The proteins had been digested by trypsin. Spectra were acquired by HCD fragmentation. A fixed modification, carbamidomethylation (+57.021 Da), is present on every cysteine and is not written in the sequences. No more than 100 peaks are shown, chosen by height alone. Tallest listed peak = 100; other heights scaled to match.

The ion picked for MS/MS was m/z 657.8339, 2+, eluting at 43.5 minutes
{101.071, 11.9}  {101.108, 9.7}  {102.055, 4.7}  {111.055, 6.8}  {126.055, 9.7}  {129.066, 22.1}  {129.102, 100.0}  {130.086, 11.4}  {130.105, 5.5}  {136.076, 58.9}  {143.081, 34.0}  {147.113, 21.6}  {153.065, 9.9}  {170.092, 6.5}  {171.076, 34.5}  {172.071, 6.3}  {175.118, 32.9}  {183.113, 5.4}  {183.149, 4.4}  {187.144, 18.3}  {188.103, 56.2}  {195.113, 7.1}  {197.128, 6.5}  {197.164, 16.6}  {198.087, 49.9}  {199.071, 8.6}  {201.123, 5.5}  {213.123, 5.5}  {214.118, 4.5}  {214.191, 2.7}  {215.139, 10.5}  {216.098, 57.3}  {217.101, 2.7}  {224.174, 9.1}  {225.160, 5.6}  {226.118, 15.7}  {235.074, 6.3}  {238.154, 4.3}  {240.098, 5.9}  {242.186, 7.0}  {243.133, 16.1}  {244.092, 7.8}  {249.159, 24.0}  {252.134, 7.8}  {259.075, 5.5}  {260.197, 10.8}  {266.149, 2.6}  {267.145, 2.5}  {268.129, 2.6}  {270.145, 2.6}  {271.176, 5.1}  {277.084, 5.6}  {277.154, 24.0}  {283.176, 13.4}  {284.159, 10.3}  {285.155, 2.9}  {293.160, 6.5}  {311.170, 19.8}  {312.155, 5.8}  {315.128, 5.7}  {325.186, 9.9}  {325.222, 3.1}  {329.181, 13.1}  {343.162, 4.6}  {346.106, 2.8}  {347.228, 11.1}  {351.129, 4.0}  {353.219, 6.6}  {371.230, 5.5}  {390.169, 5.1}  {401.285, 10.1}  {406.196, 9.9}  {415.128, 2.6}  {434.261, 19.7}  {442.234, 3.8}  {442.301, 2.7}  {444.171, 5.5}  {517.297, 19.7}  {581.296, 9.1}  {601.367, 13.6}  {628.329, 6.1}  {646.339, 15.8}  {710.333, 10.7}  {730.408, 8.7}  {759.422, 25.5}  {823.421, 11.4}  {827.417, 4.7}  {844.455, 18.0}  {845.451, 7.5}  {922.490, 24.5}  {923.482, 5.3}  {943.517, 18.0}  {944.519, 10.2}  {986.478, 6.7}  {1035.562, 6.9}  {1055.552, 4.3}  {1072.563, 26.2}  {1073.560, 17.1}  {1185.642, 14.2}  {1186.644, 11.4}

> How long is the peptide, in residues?
It contains 11 residues.

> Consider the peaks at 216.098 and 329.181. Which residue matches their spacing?
Here the gap is 113.083, a match for leucine or isoleucine (L/I) with its residue mass of 113.084.

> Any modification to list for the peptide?
Yes, it is modified: deamidation on Q6 and oxidation on M7.

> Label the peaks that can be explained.
imm. K = 101.108; y1-H2O = 129.102; y1-NH3 = 130.086; y1-H2O iso1 = 130.105; imm. Y = 136.076; y1 = 147.113; a2 = 188.103; b2-H2O = 198.087; b2-NH3 = 199.071; b2 = 216.098; b2 iso1 = 217.101; y2-H2O = 242.186; y2 = 260.197; b3-H2O = 311.170; b3-NH3 = 312.155; b3 = 329.181; y3 = 347.228; int(LQ[+0.9840]M[+15.9949]) = 390.169; int(YLQ[+0.9840]) = 406.196; y4 = 434.261; y5-CH4SO = 517.297; y5 = 581.296; y6-CH4SO = 646.339; y6 = 710.333; y7-CH4SO = 759.422; y7 = 823.421; y8-CH4SO = 922.490; y8 = 986.478

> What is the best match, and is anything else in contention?
NTLYLQ[+0.9840]M[+15.9949]SSLK (prob. 0.99)

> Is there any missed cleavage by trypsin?
Missed cleavages: none.